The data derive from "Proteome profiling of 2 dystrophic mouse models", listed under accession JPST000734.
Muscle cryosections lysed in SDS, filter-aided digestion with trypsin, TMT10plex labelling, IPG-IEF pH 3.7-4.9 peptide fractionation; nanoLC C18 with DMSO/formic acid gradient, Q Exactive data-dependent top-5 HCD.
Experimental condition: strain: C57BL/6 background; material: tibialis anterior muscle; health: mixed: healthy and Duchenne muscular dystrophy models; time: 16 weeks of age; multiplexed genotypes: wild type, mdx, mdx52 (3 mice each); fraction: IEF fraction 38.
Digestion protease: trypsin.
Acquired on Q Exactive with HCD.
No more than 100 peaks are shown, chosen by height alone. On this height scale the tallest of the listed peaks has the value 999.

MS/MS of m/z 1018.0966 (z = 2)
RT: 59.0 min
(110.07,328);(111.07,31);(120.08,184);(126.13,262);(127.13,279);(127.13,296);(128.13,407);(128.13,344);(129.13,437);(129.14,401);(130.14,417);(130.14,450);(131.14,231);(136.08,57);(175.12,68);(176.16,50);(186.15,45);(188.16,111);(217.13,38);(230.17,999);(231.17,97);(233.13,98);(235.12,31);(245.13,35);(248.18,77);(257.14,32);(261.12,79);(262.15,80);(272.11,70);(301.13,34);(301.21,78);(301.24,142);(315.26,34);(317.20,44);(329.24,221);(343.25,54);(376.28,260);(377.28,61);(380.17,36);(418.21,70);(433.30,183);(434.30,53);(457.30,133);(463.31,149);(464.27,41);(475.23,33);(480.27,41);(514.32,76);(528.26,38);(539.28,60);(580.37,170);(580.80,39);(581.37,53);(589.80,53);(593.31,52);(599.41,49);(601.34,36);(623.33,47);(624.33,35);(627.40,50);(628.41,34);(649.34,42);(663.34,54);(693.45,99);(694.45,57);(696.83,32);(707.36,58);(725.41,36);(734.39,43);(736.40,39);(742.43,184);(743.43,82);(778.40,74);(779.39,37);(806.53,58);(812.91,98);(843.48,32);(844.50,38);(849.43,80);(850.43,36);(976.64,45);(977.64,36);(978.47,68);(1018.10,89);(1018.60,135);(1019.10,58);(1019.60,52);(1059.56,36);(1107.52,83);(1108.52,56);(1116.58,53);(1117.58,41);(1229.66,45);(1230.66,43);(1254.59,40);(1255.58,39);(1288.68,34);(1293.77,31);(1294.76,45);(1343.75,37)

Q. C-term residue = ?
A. K, that is, lysine.

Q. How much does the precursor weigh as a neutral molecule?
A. A neutral mass of 2034.179 Da follows from (m/z − 1.00728) × 2.

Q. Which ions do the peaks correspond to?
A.
- 120.08: imm(F)
- 126.13: tag reporter
- 127.13: tag reporter
- 127.13: tag reporter
- 128.13: tag reporter
- 128.13: tag reporter
- 129.13: tag reporter
- 129.14: tag reporter
- 130.14: tag reporter
- 130.14: tag reporter
- 131.14: tag reporter
- 230.17: intact tag
- 231.17: intact tag isotope
- 301.24: a1
- 329.24: b1
- 376.28: y1
- 377.28: y1 isotope
- 433.30: y2
- 434.30: y2 isotope
- 457.30: b2
- 514.32: b3
- 580.37: y3
- 581.37: y3 isotope
- 599.41: a4
- 627.40: b4
- 628.41: b4 isotope
- 693.45: y4
- 694.45: y4 isotope
- 725.41: b5-NH3
- 742.43: b5
- 743.43: b5 isotope
- 806.53: y5
- 843.48: b6
- 976.64: y7
- 977.64: y7 isotope
- 1018.10: prec++
- 1018.60: prec++ isotope
- 1019.10: prec++ 2nd isotope
- 1059.56: b8
- 1116.58: b9
- 1117.58: b9 isotope
- 1229.66: b10
- 1230.66: b10 isotope
- 1293.77: y10
- 1294.76: y10 isotope

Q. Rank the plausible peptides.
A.
#1 [+229.1629]-VQGLDTSEGLLLFGK[+229.1629] | 0.99

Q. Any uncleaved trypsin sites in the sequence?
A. It has none.